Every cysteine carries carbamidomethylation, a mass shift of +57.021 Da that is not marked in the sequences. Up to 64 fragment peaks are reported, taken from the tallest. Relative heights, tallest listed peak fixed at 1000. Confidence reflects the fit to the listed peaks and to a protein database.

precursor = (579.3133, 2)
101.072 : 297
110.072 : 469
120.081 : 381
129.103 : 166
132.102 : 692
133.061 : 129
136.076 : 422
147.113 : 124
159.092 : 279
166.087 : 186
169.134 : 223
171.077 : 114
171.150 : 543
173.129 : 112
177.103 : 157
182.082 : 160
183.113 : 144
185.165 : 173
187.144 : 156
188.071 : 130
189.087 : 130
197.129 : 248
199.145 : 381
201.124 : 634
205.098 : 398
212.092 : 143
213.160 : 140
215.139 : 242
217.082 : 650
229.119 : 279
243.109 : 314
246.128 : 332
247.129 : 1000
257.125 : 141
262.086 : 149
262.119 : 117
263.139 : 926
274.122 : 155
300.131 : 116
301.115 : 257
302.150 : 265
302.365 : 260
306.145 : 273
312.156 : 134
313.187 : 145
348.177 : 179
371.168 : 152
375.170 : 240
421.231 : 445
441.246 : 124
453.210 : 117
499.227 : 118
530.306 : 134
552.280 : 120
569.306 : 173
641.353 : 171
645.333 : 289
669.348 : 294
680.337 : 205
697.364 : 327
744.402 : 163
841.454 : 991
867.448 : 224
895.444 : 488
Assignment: VVNQGAQLTDL [confident, 99%]
PTMs: none | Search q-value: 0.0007
Labelled peaks:
- 101.072: imm(Q)
- 132.102: y1
- 171.150: a2
- 199.145: b2
- 229.119: y2-18
- 247.129: y2
- 257.125: QGA internal
- 300.131: NQG internal
- 313.187: b3
- 348.177: y3
- 371.168: NQGA internal
- 441.246: b4
- 552.280: b6-17
- 569.306: b6
- 680.337: b7-17
- 697.364: b7

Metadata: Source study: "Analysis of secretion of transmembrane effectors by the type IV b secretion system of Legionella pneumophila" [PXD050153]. The sample was prepared from Legionella pneumophila. Peptides were produced with trypsin as the protease. How were the spectra acquired? On Q Exactive, using HCD.